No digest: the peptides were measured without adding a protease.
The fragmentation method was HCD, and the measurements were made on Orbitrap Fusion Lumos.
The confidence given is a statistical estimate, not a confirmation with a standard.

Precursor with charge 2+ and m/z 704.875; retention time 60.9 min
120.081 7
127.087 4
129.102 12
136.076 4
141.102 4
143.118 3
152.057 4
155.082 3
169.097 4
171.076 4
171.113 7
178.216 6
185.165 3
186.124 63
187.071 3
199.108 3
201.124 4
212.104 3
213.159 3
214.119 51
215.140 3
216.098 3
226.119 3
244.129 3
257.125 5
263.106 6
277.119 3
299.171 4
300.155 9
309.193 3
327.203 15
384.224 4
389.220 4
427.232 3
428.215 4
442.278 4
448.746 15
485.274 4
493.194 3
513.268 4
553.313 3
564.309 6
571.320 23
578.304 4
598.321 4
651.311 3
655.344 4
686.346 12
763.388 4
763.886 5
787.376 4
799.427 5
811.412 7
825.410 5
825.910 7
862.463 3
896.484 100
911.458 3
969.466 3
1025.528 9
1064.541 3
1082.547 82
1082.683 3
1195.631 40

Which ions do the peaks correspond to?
{"442.28": "y4", "571.32": "y5 +E", "686.35": "y6 +D", "799.43": "y7 +I", "896.48": "y8 +P", "448.75": "y8++", "1025.53": "y9 +E", "1082.55": "y10 +G", "1195.63": "y11 +I", "598.32": "y11++", "214.12": "b2 +NV", "327.20": "b3 +I", "384.22": "b4 +G", "513.27": "b5 +E", "553.31": "y5-H2O", "1064.54": "y10-H2O", "309.19": "b3-H2O", "186.12": "a2", "485.27": "a5", "127.09": "int GP-CO", "143.12": "int IG-CO", "155.08": "int GP", "171.11": "int IG", "185.17": "int VI-CO", "187.07": "int GE", "213.16": "int VI", "300.16": "int IGE"}

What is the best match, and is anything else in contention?
NVIGEPIDERGPI, 99%

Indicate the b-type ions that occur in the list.
b2, b3, b4 and b5.

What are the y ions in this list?
y4, y5, y6, y7, y8, y9, y10 and y11.